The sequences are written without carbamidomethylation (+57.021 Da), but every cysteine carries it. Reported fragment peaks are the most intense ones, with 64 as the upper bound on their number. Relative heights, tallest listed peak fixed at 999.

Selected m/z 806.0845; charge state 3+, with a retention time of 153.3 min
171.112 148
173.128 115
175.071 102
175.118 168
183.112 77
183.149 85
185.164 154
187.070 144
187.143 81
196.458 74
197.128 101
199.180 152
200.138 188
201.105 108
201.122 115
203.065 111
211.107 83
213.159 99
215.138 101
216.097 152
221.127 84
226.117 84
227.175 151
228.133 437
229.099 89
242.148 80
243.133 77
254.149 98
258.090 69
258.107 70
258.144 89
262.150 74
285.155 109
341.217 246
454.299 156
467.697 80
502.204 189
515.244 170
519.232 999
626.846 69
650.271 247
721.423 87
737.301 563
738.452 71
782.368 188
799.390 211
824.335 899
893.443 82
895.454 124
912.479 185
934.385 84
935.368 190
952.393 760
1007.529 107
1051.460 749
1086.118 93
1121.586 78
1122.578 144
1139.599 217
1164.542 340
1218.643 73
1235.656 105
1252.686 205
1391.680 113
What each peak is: y1 +R = 175.118, y2 +S = 262.150, y4 +PC = 519.232, y5 +M = 650.271, y6 +S = 737.301, y7 +S = 824.335, y8 +Q = 952.393, y9 +V = 1051.460, y10 +I = 1164.542, y12 +NI = 1391.680, b2 +AD = 187.070, b5 +TNL = 515.244, b8 +GNI = 799.390, b9 +L = 912.479, b11 +LN = 1139.599, b12 +I = 1252.686, y4-17 = 502.204, y8-18 = 934.385, y8-17 = 935.368, y8-18^2 = 467.697, b8-17 = 782.368, b9-17 = 895.454, b11-18 = 1121.586, b11-17 = 1122.578, b12-17 = 1235.656, internal LG = 171.112, internal SS = 175.071, internal IV-28 = 185.164, internal IL-28 = 199.180, internal NL-28 = 200.138, internal MP-28 = 201.105, internal IV = 213.159, internal TN = 216.097, internal IL = 227.175, internal NL = 228.133, internal MP = 229.099, internal PC = 258.090, internal NLG = 285.155, internal NIL = 341.217, internal NILL = 454.299
Suggested sequence: ADTNLGNILLNIIVQSSMPCSR, probability 99%
Monoisotopic mass: 2415.2250 Da; Error: +2.8 ppm; Intensity explained: 82%; Cleavages seen: 15 of 21; Source protein: Nuclear pore complex protein Nup50 (NUP50, A0A671WIP0); Protein positions: 450-471; Order taken from the database: A1-D2, T3-L5, G6-I8, P19-C20

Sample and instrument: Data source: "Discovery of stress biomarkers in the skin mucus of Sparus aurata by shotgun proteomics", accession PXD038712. Sample organism: Sparus aurata. Conditions of this sample: material: skin mucus; treatment: hypoxia. The digestion used trypsin. The peptides were measured on Q Exactive.